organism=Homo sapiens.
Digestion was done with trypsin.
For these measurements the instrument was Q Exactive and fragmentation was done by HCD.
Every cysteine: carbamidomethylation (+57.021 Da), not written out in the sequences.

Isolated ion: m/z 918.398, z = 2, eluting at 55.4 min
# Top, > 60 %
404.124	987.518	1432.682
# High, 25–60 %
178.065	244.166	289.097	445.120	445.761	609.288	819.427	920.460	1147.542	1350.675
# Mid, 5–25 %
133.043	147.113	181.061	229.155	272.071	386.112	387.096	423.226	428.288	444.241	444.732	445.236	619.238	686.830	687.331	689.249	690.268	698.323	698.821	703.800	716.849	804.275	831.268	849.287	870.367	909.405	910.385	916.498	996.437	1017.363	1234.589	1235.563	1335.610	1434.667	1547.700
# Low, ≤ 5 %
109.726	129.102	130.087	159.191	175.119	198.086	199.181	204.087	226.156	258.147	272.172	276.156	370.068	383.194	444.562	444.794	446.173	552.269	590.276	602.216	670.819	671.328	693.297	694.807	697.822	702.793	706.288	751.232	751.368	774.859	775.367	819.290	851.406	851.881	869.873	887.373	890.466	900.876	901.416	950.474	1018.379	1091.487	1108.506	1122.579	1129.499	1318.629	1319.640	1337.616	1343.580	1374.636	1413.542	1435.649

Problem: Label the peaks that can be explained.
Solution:
ion	m/z
y1 +K	147.113
y2 +E	276.156
y3 +F	423.226
y4 +E	552.269
y5 +G	609.288
y7 +PI	819.427
y8 +A	890.466
y9 +P	987.518
y10 +C	1147.542
y11 +S	1234.589
y12 +T	1335.610
y13 +P	1432.682
y13++	716.849
y14 +D	1547.700
b2 +CQ	289.097
b3 +D	404.124
b5 +PT	602.216
b6 +S	689.249
b7 +C	849.287
b9 +PA	1017.363
y1-H2O	129.102
y1-NH3	130.087
y2-H2O	258.147
b2-NH3	272.071
b3-H2O	386.112
b3-NH3	387.096
b7-H2O	831.268
a1	133.043
precursor-H2O++	909.405
int(PTSC)	446.173

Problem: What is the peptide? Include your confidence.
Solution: CQDPTSCPAPIGEFEK (0.99)

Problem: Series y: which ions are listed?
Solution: y1, y2, y3, y4, y5, y7, y8, y9, y10, y11, y12, y13 and y14.

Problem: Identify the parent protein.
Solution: SPARC (SPARC, P09486), residues 95 to 110.